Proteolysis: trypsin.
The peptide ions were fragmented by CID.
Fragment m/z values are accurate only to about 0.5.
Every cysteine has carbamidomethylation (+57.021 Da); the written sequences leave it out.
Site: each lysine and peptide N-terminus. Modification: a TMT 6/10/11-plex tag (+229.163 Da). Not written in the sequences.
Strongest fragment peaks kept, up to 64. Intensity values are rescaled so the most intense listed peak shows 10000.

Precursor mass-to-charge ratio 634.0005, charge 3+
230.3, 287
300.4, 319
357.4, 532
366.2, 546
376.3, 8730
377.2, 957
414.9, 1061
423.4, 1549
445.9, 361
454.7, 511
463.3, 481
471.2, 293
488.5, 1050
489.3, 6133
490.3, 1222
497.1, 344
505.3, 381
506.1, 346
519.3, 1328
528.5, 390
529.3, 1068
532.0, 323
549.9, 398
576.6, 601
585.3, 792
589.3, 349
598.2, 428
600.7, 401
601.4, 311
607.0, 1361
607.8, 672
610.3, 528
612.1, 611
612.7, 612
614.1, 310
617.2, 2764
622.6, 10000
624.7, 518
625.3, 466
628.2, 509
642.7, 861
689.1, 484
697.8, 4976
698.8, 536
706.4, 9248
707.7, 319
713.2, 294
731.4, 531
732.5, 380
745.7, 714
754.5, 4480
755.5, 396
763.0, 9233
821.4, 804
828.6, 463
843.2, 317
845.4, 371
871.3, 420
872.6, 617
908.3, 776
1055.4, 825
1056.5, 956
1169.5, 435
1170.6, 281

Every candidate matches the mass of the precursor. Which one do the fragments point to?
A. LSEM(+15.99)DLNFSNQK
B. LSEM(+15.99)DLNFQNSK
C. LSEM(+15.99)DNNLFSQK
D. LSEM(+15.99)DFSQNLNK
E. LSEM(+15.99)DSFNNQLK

E.

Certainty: 99%
Labelled peaks: 376.3: y1, 377.2: y1 M+1, 423.4: y5++, 454.7: b6++, 489.3: y2, 490.3: y2 M+1, 519.3: b7-H2O++, 585.3: b8++, 617.2: y3, 642.7: b9++, 706.4: b4 or b10++, 731.4: y4, 763.0: b11++, 821.4: b5, 845.4: y5, 908.3: b6, 1055.4: b7, 1169.5: b8, 1170.6: b8 M+1